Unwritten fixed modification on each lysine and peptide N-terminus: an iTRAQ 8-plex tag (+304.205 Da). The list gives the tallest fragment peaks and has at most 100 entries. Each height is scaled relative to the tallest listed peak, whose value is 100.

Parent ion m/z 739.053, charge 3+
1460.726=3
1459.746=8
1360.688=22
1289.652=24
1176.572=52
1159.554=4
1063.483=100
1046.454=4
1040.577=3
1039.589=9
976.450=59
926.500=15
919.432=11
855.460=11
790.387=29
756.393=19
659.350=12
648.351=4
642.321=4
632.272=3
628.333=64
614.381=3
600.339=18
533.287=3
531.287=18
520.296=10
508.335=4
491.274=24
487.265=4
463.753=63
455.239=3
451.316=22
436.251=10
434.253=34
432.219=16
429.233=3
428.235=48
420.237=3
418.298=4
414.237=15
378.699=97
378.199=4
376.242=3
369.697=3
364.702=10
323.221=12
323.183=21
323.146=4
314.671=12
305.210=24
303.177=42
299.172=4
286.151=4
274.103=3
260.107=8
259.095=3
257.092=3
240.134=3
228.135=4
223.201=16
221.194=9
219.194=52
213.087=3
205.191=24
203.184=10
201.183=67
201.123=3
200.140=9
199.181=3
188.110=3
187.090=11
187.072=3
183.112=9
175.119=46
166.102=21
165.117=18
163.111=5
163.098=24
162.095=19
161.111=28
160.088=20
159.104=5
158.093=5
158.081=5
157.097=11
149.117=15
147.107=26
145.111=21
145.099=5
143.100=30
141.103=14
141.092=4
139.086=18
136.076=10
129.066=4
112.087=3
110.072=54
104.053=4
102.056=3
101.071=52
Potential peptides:
1. EGHQVALLSGEMQVEQR (99%)
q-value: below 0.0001
Ions assigned:
  175.119 y1+
  303.177 y2+
  432.219 y3+
  531.287 y4+
  659.350 y5+
  790.387 y6+
  919.432 y7+
  976.450 y8+
  1063.483 y9+
  1176.572 y10+
  1289.652 y11+
  1360.688 y12+
  1459.746 y13+
  434.253 b1+
  491.274 b2+
  628.333 b3+
  314.671 b3++
  756.393 b4+
  378.699 b4++
  855.460 b5+
  428.235 b5++
  926.500 b6+
  463.753 b6++
  1039.589 b7+
  520.296 b7++
  158.093 y1-NH3+
  286.151 y2-NH3+
  642.321 y5-NH3+
  1046.454 y9-NH3+
  369.697 b4-H2O++
  455.239 b6-NH3++
  600.339 a3+
  183.112 int(LS-H2O)
  187.072 int(GE)
  200.140 int(QV-CO)
  201.123 int(LS)
  228.135 int(QV)
  260.107 int(MQ)
  274.103 int(SGE)
  299.172 int(QVA)
  323.146 int(GHQ)
  101.071 imm Q
  102.056 imm E
  104.053 imm M
  110.072 imm H
  112.087 imm R-NH3
  305.210 cleaved tag

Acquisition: Source organism: Acanthochromis polyacanthus. Enzyme: trypsin. Spectra were acquired on Q Exactive HF.